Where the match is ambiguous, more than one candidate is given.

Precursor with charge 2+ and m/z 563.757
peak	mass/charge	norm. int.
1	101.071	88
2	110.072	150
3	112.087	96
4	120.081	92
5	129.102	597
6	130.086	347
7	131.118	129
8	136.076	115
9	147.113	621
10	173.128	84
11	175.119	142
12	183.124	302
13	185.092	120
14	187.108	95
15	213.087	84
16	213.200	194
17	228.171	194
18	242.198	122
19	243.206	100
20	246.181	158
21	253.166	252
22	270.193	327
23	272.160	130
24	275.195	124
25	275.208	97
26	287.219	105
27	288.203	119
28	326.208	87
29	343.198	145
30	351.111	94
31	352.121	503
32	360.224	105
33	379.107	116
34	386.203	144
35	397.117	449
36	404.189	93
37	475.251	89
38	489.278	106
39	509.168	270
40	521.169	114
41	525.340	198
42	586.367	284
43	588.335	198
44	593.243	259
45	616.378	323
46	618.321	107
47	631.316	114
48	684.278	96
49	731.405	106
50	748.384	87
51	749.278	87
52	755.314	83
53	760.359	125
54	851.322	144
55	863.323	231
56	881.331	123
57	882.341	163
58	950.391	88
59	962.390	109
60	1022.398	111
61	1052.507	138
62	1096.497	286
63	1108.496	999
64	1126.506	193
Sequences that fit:
- LRSEIDNVK with an iron(III) ion in place of three protons (+52.911 Da) (unlocalised) (0.90)
Protein match: Keratin, type II cytoskeletal 1 (KRT1, P04264) | Position in protein: 408-416
Marked peaks:
ion	m/z
y1	147.11
y2	246.18
y3	360.22
y4	475.25
y5	588.34
b2	270.19
b7	881.33
y1-H2O	129.10
y1-NH3	130.09
y2-H2O	228.17
y3-NH3	343.20
b2-NH3	253.17
b4-H2O	521.17
b6-H2O	749.28
b7-H2O	863.32
b8-H2O	962.39
a2	242.20
precursor	1126.51
immonium R-NH3	112.09

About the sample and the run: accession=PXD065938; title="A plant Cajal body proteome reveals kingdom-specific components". The sample comes from Nicotiana benthamiana. Conditions of this sample: material: leaf; extract: streptavidin-enriched biotinylated proteins; treatment: biotin labelling; method: Q Exactive HF, top7; pooled peak list. Protein digestion was performed with trypsin. Where isotope peaks gave a fragment's charge, it was converted to its singly charged m/z.